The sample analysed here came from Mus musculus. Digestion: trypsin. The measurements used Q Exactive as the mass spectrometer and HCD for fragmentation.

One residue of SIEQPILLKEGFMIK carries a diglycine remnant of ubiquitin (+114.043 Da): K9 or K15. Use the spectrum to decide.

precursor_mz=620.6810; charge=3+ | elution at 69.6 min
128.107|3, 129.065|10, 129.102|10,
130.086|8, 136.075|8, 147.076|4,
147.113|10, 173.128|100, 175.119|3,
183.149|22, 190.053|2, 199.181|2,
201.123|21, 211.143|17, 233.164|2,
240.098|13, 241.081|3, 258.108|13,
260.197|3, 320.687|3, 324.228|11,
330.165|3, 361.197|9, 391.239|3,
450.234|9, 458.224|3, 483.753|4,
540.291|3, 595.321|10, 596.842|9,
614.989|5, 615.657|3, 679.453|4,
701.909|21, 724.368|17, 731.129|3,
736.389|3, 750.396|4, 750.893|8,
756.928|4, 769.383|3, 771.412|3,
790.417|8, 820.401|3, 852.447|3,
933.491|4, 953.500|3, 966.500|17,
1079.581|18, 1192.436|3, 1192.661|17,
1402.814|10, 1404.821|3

The site is K9, that is, SIEQPILLK[GG]EGFMIK. The evidence from y(1) at 147.113, y(5) at 595.321 and y(6) at 724.368 fits K9 and not K15.

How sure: very high, 99%
Peak identities: {"129.102": "y(1)-H2O", "130.086": "y(1)-NH3", "147.113": "y(1)", "173.128": "a(2)", "183.149": "internal PI-CO", "201.123": "b(2)", "211.143": "internal PI", "240.098": "internal EQ-H2O", "258.108": "internal EQ", "260.197": "y(2)", "324.228": "internal PIL", "330.165": "b(3)", "391.239": "y(3)", "458.224": "b(4)", "483.753": "y(7) 2+", "540.291": "y(8) 2+", "595.321": "y(5)", "596.842": "y(9) 2+", "679.453": "internal PILLK[GG]", "701.909": "y(11) 2+", "724.368": "y(6)", "756.928": "y(12)-H2O 2+", "966.500": "y(7)", "1079.581": "y(8)", "1192.661": "y(9)", "1402.814": "y(11)"}